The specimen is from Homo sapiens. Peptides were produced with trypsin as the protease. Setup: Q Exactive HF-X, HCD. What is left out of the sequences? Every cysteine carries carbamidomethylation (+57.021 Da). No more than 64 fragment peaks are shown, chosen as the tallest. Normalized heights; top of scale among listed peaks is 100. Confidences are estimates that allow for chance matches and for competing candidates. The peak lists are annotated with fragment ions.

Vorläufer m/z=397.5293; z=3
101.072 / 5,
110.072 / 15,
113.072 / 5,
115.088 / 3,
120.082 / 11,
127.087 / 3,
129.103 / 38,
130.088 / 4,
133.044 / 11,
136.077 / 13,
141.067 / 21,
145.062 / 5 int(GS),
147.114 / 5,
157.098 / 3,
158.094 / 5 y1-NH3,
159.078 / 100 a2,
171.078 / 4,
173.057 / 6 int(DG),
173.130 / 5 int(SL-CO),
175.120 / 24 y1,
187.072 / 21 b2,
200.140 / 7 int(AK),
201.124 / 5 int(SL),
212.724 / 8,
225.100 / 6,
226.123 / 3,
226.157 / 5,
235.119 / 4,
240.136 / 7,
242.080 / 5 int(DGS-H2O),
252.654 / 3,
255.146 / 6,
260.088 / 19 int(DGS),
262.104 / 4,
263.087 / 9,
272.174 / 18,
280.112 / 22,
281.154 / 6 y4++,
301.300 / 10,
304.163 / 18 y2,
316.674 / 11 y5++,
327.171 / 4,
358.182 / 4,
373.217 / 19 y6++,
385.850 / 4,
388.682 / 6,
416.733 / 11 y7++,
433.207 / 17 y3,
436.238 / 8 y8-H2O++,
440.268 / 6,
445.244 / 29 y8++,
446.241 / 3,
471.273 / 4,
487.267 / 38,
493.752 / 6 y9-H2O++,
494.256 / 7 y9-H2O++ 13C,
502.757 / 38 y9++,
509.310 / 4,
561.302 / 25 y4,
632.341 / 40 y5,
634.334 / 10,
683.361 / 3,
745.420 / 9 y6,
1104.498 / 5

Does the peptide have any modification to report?
Negative.

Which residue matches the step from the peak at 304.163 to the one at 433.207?
The gap is 129.044, which matches glutamate (E), residue mass 129.043.

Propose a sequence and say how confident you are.
DADGSLAKEER (near certain)

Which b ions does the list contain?
b2.

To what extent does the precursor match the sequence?
Error in ppm: +7.2 (calculated m/z 397.5264).

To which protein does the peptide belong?
Fibronectin type III domain-containing protein 1 (FNDC1, Q4ZHG4), residues 1214 to 1224.

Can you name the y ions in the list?
y1, y2, y3, y4, y5, y6, y7, y8 and y9.